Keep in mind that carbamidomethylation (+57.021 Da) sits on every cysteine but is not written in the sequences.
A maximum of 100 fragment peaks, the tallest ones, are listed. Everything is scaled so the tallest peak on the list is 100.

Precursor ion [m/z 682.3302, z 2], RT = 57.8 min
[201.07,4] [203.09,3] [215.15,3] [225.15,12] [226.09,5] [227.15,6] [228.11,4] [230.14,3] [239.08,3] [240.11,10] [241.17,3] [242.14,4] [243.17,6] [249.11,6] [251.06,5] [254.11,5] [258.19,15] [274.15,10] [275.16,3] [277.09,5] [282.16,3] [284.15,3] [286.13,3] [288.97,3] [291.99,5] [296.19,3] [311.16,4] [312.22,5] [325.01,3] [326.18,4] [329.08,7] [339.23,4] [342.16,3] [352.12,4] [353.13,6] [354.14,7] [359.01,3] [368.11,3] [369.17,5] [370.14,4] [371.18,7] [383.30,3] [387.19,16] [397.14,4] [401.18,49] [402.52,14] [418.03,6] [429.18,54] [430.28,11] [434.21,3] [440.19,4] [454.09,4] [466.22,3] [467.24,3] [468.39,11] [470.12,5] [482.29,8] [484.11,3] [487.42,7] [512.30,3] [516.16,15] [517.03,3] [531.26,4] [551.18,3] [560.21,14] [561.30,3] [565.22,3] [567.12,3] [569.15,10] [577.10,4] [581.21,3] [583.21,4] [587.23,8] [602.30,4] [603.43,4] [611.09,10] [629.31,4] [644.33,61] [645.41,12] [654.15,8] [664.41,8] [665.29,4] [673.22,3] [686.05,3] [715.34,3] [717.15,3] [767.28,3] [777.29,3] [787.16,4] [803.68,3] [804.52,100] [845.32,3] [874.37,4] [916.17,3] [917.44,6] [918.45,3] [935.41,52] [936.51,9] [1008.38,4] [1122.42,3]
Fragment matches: b2 at 225.15; a3 at 254.11; y2 at 274.15; b3 at 282.16; y3 at 387.19; a4 at 401.18; y7 2+ at 402.52; b4 at 429.18; b4 iso1 at 430.28; y8 2+ at 468.39; y4 at 516.16; y4 iso1 at 517.03; b5 at 560.21; b5 iso1 at 561.30; y5 at 587.23; y6 at 644.33; y6 iso1 at 645.41; b7 at 777.29; y7 at 804.52; y8-H2O at 917.44; y8 at 935.41; y8 iso1 at 936.51
Shortlist:
1. [-17.0265]-QLGFMCGAELVR | 0.99
Molecular formula: C59H94N16O17S2
Mass error: +2.5 ppm
Matched intensity: 58%
Cleavages seen: 9 of 11
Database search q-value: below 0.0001
Protein: L-Lysine--8-amino-7-oxononanoate transaminase (bioK, P53555)
Position in protein: 369-380
Measured neutral mass: 1362.646 Da
Order taken from the database: Q1-L2, V11-R12

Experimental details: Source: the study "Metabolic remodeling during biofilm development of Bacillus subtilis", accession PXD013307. Source species: Bacillus subtilis subsp. subtilis NCIB 3610 = ATCC 6051 = DSM 10. Experimental condition: strain: NCIB 3610; material: pellicle biofilm cells; time: 32 h. Proteins were cut into peptides with trypsin. Tandem mass spectra were obtained by HCD. Fragment tolerance: 0.5 m/z.